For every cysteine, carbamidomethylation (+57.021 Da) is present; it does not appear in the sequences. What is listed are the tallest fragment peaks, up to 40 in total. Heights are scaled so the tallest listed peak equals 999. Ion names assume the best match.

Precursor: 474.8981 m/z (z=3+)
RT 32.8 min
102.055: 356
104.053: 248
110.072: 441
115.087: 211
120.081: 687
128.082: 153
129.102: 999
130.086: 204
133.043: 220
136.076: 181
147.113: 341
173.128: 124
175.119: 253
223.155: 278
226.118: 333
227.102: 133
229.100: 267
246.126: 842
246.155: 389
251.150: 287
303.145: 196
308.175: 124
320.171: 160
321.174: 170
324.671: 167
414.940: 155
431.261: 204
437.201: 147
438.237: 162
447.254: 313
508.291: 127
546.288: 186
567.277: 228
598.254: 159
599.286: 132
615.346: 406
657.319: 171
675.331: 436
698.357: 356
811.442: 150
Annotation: {"y11^3": 437.201, "y5-18^2": 324.671, "y10-17^2": 598.254, "imm E": 102.055, "imm F": 120.081}
Top candidate: LPQTSDDEKKDF (low, 60%); something unlisted (low, 40%)

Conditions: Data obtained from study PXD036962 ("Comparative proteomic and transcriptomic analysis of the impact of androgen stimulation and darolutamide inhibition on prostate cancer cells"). In terms of species, the sample is from Homo sapiens. Recorded for this sample: strain: VCaP; material: prostate cancer cell line. enzyme=trypsin. Fragmentation: HCD; instrument: Q Exactive Plus.